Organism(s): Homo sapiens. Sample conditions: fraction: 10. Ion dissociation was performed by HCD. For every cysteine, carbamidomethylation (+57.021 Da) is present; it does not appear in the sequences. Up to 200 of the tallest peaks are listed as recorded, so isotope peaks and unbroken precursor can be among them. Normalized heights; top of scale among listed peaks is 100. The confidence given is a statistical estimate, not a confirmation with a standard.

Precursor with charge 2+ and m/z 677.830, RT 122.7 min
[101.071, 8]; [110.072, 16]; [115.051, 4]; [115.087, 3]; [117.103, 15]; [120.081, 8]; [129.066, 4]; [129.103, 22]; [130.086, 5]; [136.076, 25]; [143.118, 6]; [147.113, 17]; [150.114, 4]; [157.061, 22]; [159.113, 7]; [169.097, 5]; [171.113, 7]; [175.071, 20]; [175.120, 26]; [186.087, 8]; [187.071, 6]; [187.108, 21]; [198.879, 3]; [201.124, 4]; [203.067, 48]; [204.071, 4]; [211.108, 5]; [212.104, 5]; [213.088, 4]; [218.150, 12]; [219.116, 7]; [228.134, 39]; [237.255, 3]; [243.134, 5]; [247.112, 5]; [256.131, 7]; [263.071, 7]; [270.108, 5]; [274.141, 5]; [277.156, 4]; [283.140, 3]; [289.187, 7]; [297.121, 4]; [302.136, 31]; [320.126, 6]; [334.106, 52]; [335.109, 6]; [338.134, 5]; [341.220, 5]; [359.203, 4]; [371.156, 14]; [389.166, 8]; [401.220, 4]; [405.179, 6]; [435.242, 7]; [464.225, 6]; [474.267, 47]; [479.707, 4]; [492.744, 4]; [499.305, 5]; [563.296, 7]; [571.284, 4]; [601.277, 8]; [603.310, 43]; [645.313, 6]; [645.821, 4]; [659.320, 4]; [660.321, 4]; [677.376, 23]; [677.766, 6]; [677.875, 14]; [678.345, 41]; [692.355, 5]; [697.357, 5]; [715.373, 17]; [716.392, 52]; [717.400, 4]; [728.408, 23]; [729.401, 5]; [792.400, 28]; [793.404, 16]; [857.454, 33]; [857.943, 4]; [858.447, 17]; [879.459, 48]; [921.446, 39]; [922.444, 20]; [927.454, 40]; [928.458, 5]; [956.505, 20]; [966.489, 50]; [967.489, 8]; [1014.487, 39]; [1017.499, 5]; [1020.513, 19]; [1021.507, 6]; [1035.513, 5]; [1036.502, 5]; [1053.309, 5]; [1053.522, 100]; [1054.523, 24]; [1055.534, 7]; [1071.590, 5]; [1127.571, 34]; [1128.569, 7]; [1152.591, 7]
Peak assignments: 101.071 (immonium Q); 129.103 (y1-H2O+); 130.086 (y1-NH3+); 136.076 (immonium Y); 147.113 (y1+); 159.113 (internal-VS-CO); 169.097 (internal-VS-H2O); 175.071 (a2+); 186.087 (internal-GQ); 187.071 (internal-EG); 187.108 (internal-VS); 201.124 (y2-NH3+); 203.067 (b2+); 204.071 (b2+ M+1); 218.150 (y2+); 243.134 (internal-LE); 274.141 (a3+); 277.156 (internal-YL); 289.187 (y3+); 302.136 (b3+); 320.126 (internal-SSY-H2O); 338.134 (internal-SSY); 371.156 (b4-H2O+); 389.166 (b4+); 474.267 (y5+); 603.310 (y6+); 716.392 (y7+); 717.400 (y7+ M+1); 879.459 (y8+); 966.489 (y9+); 967.489 (y9+ M+1); 1035.513 (y10-H2O+); 1036.502 (y10-NH3+); 1053.522 (y10+); 1054.523 (y10+ M+1); 1055.534 (y10+ M+2); 1152.591 (y11+)
Putative IDs:
1. SDVSSYLEGQAAK: firm
Mods: none
Chemical formula: C57H91N15O23
Calculated mass: 1353.6412 Da
Intensity explained: 46%
Order taken from the database: S1-D2, G9-Q10